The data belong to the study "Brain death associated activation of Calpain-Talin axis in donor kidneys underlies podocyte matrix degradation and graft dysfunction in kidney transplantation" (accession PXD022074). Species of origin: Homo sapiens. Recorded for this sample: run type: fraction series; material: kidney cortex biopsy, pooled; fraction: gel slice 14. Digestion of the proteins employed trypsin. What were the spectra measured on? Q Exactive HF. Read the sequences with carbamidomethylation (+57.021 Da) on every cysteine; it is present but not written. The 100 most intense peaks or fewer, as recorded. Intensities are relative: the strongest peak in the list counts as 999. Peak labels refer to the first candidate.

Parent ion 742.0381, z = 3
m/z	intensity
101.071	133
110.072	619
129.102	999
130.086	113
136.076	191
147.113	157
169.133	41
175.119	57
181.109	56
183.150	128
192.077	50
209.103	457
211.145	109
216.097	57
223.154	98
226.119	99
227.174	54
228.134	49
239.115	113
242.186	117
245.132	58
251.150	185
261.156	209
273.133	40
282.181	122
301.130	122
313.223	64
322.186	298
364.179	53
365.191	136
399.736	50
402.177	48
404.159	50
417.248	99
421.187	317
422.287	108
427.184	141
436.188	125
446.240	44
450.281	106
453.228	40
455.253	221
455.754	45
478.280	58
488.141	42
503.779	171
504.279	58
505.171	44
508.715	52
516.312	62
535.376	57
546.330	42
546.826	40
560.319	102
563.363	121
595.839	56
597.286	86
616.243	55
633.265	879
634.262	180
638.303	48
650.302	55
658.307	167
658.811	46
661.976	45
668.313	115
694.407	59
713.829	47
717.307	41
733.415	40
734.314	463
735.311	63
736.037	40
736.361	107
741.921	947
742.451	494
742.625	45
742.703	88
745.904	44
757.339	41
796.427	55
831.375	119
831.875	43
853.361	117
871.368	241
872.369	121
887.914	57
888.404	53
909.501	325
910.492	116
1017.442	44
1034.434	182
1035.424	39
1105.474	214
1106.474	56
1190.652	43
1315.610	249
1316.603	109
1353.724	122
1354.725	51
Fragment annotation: 147.11 = y_1, 261.16 = y_2, 421.19 = y_3, 633.27 = y_5, 734.31 = y_6, 871.37 = y_7, 436.19 = y_7^2+, 1034.43 = y_8, 1105.47 = y_9, 1315.61 = y_11, 658.31 = y_11^2+, 831.38 = y_14^2+, 887.91 = y_15^2+, 242.19 = b_2, 313.22 = b_3, 450.28 = b_4, 563.36 = b_5, 694.41 = b_6, 909.50 = b_8, 455.25 = b_8^2+, 503.78 = b_9^2+, 560.32 = b_10^2+, 595.84 = b_11^2+, 1353.72 = b_12, 745.90 = b_13^2+, 796.43 = b_14^2+, 129.10 = y_1-H2O, 130.09 = y_1-NH3, 404.16 = y_3-NH3, 616.24 = y_5-NH3, 853.36 = y_7-H2O, 427.18 = y_7-H2O^2+, 508.72 = y_8-H2O^2+, 713.83 = y_12-NH3^2+, 757.34 = y_13-NH3^2+, 446.24 = b_8-H2O^2+, 422.29 = a_4, 736.04 = precursor-H2O^3+, 736.36 = precursor-NH3^3+, 181.11 = internal-AH-CO, 183.15 = internal-PL-CO, 209.10 = internal-AH, 211.15 = internal-PL, 216.10 = internal-SQ, 223.15 = internal-HL-CO, 226.12 = internal-QP, 239.12 = internal-HT, 245.13 = internal-LM, 251.15 = internal-HL, 273.13 = internal-YH-CO, 282.18 = internal-PLA, 301.13 = internal-YH, 322.19 = internal-AHL, 402.18 = internal-YHT, 453.23 = internal-AHLM, 101.07 = Q immonium, 110.07 = H immonium, 136.08 = Y immonium, 455.75 = b_8^2+ iso1, 504.28 = b_9^2+ iso1, 658.81 = y_11^2+ iso1, 735.31 = y_6 iso1, 831.88 = y_14^2+ iso1, 872.37 = y_7 iso1, 1106.47 = y_9 iso1, 1316.60 = y_11 iso1, 1354.73 = b_12 iso1
Candidates:
1. LKAHLMSQPLAYHTPDCNK, probability 0.99
Mods: only the fixed ones
Chemical formula: C97H154N28O28S2
Mass error: -0.2 ppm
Share of listed intensity explained: 75%
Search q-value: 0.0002
Protein: Betaine--homocysteine S-methyltransferase 1 (BHMT, Q93088)
Position in protein: 240-258
Measured neutral mass: 2223.092 Da